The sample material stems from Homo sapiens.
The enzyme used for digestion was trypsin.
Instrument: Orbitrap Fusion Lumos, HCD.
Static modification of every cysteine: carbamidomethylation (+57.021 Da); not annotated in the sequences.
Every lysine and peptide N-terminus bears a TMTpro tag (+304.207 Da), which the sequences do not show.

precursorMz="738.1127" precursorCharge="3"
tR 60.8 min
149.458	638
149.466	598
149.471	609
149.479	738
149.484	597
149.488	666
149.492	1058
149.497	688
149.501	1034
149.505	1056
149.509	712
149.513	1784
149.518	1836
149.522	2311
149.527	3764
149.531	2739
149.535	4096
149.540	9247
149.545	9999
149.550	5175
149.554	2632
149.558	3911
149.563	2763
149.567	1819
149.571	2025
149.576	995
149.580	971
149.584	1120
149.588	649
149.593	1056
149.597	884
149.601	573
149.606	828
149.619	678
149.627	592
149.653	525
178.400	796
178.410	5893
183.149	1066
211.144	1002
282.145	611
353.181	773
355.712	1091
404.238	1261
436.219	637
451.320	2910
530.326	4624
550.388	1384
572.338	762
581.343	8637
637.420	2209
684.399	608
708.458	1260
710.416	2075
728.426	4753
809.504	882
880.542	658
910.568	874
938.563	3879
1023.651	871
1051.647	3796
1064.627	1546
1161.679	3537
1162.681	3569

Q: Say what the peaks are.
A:
m/z 282.15: int(PPS)
m/z 353.18: int(PPSA)
m/z 451.32: y1
m/z 530.33: b3
m/z 550.39: y2
m/z 572.34: y9-H2O(2+)
m/z 581.34: y9(2+)
m/z 637.42: y3
m/z 708.46: y4
m/z 710.42: b5-H2O
m/z 728.43: b5
m/z 809.50: y5
m/z 880.54: y6
m/z 910.57: a7
m/z 938.56: b7
m/z 1023.65: a8
m/z 1051.65: b8
m/z 1064.63: y8
m/z 1161.68: y9
m/z 1162.68: y9 isotope

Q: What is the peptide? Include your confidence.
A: GPAPTPLLPPSATASVK
Match confidence: 99%